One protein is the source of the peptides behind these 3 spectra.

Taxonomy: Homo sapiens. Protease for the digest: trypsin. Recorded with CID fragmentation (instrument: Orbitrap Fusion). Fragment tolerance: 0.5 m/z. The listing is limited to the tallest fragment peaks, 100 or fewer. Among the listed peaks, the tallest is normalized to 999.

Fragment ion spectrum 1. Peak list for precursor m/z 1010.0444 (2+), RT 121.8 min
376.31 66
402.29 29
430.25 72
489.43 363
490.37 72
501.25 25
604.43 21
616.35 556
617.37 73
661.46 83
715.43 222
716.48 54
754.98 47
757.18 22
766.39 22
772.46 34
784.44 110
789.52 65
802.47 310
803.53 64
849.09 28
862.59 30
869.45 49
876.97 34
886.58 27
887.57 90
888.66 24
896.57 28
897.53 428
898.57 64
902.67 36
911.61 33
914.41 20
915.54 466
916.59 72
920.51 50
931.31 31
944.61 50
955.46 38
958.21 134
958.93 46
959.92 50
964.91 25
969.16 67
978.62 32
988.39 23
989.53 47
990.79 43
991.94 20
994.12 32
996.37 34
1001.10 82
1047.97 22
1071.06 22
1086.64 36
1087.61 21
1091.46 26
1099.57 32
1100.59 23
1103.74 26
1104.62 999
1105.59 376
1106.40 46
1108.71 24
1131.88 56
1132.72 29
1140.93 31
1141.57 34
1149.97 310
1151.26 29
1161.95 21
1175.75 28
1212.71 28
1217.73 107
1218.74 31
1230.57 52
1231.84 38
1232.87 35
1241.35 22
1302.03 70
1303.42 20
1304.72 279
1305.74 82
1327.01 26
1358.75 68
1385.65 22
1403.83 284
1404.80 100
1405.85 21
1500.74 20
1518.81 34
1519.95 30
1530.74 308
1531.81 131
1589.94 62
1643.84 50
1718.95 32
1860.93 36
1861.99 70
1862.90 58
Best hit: (tmt)-AEADVSLPSMQGDLK(tmt) 99%
Interpreted peaks:
- y1, 376.31
- a2, 402.29
- b2, 430.25
- y2, 489.43
- y2 13C, 490.37
- b3, 501.25
- y3, 604.43
- b4, 616.35
- b4 13C, 617.37
- y4, 661.46
- b5, 715.43
- b5 13C, 716.48
- y5-NH3, 772.46
- b6-H2O, 784.44
- y5, 789.52
- b6, 802.47
- b6 13C, 803.53
- a7, 887.57
- b7-H2O, 897.53
- b7-H2O 13C, 898.57
- b7, 915.54
- b7 13C, 916.59
- y6, 920.51
- y7-H2O, 989.53
- precursor-H2O(2+), 1001.10
- y8-H2O, 1086.64
- b9, 1099.57
- b9 13C, 1100.59
- y8, 1104.62
- y8 13C, 1105.59
- b10-H2O, 1212.71
- y9, 1217.73
- y9 13C, 1218.74
- b10, 1230.57
- y10, 1304.72
- y10 13C, 1305.74
- b11, 1358.75
- y11, 1403.83
- y11 13C, 1404.80
- y12-H2O, 1500.74
- y12, 1518.81
- y12 13C, 1519.95
- b13, 1530.74
- b13 13C, 1531.81
- y13, 1589.94
- b14, 1643.84
- y14, 1718.95

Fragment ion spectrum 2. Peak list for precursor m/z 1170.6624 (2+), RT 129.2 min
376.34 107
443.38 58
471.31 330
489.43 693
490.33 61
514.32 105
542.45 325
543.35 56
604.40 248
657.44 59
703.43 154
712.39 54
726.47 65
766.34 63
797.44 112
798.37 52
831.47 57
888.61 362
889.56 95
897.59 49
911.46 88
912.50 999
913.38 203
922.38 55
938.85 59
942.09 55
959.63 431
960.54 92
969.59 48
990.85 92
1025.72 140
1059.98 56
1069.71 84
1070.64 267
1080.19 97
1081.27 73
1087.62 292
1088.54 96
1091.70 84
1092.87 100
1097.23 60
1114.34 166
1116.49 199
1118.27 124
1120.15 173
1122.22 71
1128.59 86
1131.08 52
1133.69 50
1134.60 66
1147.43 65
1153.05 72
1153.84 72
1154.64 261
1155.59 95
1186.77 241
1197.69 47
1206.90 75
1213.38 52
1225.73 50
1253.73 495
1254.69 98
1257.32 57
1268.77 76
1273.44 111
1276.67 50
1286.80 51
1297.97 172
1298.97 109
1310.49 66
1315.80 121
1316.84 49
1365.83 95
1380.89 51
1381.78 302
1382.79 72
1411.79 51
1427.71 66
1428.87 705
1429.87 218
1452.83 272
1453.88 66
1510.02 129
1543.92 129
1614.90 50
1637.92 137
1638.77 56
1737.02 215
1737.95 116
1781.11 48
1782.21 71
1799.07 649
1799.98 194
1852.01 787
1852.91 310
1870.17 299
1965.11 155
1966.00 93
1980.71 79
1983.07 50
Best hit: (tmt)-IQAPSADLEVQAGQVDLK(tmt) 99%
Interpreted peaks:
- y1, 376.34
- a2, 443.38
- b2, 471.31
- y2, 489.43
- y2 13C, 490.33
- a3, 514.32
- b3, 542.45
- b3 13C, 543.35
- y3, 604.40
- y4, 703.43
- b5, 726.47
- b6, 797.44
- b6 13C, 798.37
- y5, 831.47
- y6, 888.61
- y6 13C, 889.56
- b7, 912.50
- b7 13C, 913.38
- y7, 959.63
- y7 13C, 960.54
- b8, 1025.72
- y8-H2O, 1069.71
- y8-NH3, 1070.64
- y8, 1087.62
- y8 13C, 1088.54
- b9, 1154.64
- b9 13C, 1155.59
- y9, 1186.77
- a10, 1225.73
- b10, 1253.73
- b10 13C, 1254.69
- y10, 1315.80
- y10 13C, 1316.84
- b11, 1381.78
- b11 13C, 1382.79
- y11-NH3, 1411.79
- y11, 1428.87
- y11 13C, 1429.87
- b12, 1452.83
- b12 13C, 1453.88
- y12, 1543.92
- y13, 1614.90
- b14, 1637.92
- b14 13C, 1638.77
- b15, 1737.02
- b15 13C, 1737.95
- y15-H2O, 1781.11
- y15, 1799.07
- y15 13C, 1799.98
- b16, 1852.01
- b16 13C, 1852.91
- y16, 1870.17
- b17, 1965.11
- b17 13C, 1966.00

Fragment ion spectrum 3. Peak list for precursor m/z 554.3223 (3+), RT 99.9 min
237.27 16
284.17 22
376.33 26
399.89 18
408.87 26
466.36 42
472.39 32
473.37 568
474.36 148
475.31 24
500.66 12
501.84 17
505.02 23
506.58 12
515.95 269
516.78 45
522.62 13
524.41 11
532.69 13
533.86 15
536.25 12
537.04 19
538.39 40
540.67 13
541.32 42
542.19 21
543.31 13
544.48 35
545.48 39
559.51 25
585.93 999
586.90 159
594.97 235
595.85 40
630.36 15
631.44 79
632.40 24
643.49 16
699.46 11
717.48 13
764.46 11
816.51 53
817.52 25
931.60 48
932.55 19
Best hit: (tmt)-SIEASVDVSAPK(tmt) 99%
Interpreted peaks:
- y1, 376.33
- b6(2+), 408.87
- b7(2+), 466.36
- y2, 473.37
- y2 13C, 474.36
- b8(2+), 515.95
- b3-H2O, 541.32
- y3, 544.48
- b10-H2O(2+), 585.93
- b10(2+), 594.97
- y4, 631.44
- y4 13C, 632.40
- b6, 816.51
- b6 13C, 817.52
- b7, 931.60
- b7 13C, 932.55

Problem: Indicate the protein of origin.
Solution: Protein AHNAK2 (AHNAK2, Q8IVF2).